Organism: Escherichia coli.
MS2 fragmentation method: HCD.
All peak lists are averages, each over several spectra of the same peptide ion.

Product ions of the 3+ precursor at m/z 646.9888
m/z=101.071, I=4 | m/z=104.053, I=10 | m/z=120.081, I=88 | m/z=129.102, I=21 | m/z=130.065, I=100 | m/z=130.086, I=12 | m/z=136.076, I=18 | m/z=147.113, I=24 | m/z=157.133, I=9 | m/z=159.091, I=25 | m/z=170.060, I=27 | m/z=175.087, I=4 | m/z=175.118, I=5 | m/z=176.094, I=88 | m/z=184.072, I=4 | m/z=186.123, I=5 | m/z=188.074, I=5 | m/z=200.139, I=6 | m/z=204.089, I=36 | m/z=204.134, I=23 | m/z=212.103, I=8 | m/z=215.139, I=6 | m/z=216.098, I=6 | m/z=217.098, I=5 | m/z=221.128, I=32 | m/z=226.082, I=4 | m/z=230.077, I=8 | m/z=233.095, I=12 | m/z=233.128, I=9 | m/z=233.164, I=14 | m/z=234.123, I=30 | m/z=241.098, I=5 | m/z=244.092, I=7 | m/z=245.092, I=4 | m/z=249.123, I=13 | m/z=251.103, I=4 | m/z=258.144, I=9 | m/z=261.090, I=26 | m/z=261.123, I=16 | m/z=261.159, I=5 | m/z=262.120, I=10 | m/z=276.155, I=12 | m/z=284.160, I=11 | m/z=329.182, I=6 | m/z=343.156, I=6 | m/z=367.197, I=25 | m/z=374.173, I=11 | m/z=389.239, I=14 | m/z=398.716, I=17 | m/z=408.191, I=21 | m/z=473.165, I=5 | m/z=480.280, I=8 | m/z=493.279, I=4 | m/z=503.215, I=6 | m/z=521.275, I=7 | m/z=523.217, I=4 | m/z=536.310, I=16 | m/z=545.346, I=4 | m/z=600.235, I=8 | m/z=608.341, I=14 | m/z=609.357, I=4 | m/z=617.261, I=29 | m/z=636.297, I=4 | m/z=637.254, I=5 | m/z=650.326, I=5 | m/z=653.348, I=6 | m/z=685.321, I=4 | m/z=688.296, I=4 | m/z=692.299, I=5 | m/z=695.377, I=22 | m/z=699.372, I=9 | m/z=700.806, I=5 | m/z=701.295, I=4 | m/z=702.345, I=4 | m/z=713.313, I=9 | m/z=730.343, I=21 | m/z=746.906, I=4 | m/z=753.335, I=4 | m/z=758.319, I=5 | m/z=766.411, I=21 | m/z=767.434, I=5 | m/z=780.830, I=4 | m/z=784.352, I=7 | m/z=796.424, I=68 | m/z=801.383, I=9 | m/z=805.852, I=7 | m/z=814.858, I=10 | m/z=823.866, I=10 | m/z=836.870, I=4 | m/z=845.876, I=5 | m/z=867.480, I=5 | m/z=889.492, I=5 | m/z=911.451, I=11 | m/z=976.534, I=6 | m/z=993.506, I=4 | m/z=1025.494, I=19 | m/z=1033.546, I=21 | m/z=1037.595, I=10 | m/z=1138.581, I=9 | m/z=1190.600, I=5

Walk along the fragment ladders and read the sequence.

The neutral mass of the precursor (m/z 646.9888, 3+) is 1937.945 Da.

Beginning at water plus a proton (19.018), read the y ions from the C-terminus:
y1 147.113: +128.095 = K
y2 276.155: +129.042 = E
y3 389.239: +113.084 = L/I
y4 536.310: +147.071 = F
y5 699.372: +163.062 = Y
y6 796.424: +97.052 = P
y7 911.451: +115.027 = D
y8 1025.494: +114.043 = N
y9 1138.581: +113.087 = L/I
What remains between the final y ion and the whole peptide (MH+)? 800.37 = a gap, left open

b ladder, starting at 1.007 for a proton, read from the N-terminus:
b2 261.090: +260.083 = possibly E + M (order not shown)
b3 374.173: +113.083 = L/I
b4 503.215: +129.042 = E
b5 617.261: +114.046 = N
b6 730.343: +113.082 = L/I
b7 801.383: +71.040 = A

So far the sequence reads (260.083 Da)LENLALNDPYFLEK, with masses in place of the unread parts. Each L may be isoleucine.

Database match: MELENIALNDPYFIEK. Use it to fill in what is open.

- ME: calculated 260.083, observed 260.083
Its calculated mass is 1937.944 Da, and the precursor gives 1937.945.

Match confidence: confident
Marked peaks: 147.113: y1 | 276.155: y2 | 389.239: y3 | 536.310: y4 | 699.372: y5 | 796.424: y6 | 398.716: y6 2+ | 911.451: y7 | 1025.494: y8 | 1138.581: y9 | 261.090: b2 | 374.173: b3 | 503.215: b4 | 617.261: b5 | 730.343: b6 | 801.383: b7 | 129.102: y1-H2O | 130.086: y1-NH3 | 258.144: y2-H2O | 600.235: b5-NH3 | 713.313: b6-NH3 | 784.352: b7-NH3 | 233.095: a2 | 702.345: a6 | 216.098: int(EN-CO) | 226.082: int(EN-H2O) | 230.077: int(ND) | 233.128: int(PY-CO) | 233.164: int(FI-CO) | 244.092: int(EN) | 261.123: int(PY) | 261.159: int(FI) | 343.156: int(LND) | 408.191: int(PYF) | 521.275: int(PYFI) | 523.217: int(DPYF) | 650.326: int(PYFIE) | 104.053: imm M | 120.081: imm F | 136.076: imm Y